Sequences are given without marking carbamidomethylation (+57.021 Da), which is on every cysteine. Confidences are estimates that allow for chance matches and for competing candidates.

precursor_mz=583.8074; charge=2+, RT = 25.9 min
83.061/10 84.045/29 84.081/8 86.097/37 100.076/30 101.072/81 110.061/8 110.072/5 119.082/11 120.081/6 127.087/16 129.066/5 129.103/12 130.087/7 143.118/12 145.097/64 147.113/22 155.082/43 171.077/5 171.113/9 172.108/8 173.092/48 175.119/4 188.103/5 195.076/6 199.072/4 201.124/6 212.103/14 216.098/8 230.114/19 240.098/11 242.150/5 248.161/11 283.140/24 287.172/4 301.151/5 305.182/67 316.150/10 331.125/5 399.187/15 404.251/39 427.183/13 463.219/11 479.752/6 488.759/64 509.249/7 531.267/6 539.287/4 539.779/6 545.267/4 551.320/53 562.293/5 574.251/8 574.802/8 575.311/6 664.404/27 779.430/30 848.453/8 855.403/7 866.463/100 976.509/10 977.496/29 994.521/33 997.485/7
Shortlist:
1) ATQSDIFVGTK (confidence 99%)
Modifications: none; Molecular formula: C51H83N13O18; Precursor error: +2.0 ppm; Matched intensity: 80%; Bonds covered: 9 of 10; Protein's organism: Photorhabdus laumondii; Residues whose order the peaks leave open: A1-T2
Fragment matches:
83.061/10(?) 84.045/29(immonium Q-17) 84.081/8(immonium K-17) 86.097/37(immonium L/I) 100.076/30(?) 101.072/81(immonium Q) 110.061/8(?) 110.072/5(?) 119.082/11(?) 120.081/6(immonium F) 127.087/16(?) 129.066/5(?) 129.103/12(y1-18) 130.087/7(y1-17) 143.118/12(?) 145.097/64(a2) 147.113/22(y1) 155.082/43(b2-18) 171.077/5(?) 171.113/9(?) 172.108/8(?) 173.092/48(b2) 175.119/4(?) 188.103/5(internal-QS-28) 195.076/6(?) 199.072/4(?) 201.124/6(?) 212.103/14(internal-TQ-18) 216.098/8(internal-QS) 230.114/19(internal-TQ) 240.098/11(?) 242.150/5(?) 248.161/11(y2) 283.140/24(b3-18) 287.172/4(y3-18) 301.151/5(b3) 305.182/67(y3) 316.150/10(internal-SDI) 331.125/5(internal-QSD) 399.187/15(?) 404.251/39(y4) 427.183/13(?) 463.219/11(internal-SDIF) 479.752/6(?) 488.759/64(y9-18^2) 509.249/7(?) 531.267/6(?) 539.287/4(y10-18^2) 539.779/6(y10-17^2) 545.267/4(?) 551.320/53(y5) 562.293/5(?) 574.251/8(?) 574.802/8(precursor-18^2) 575.311/6(precursor-18^2+i) 664.404/27(y6) 779.430/30(y7) 848.453/8(y8-18) 855.403/7(?) 866.463/100(y8) 976.509/10(y9-18) 977.496/29(y9-17) 994.521/33(y9) 997.485/7(?)

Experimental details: Species: Photorhabdus laumondii. The proteins underwent trypsin digestion. The spectra were recorded on Q Exactive.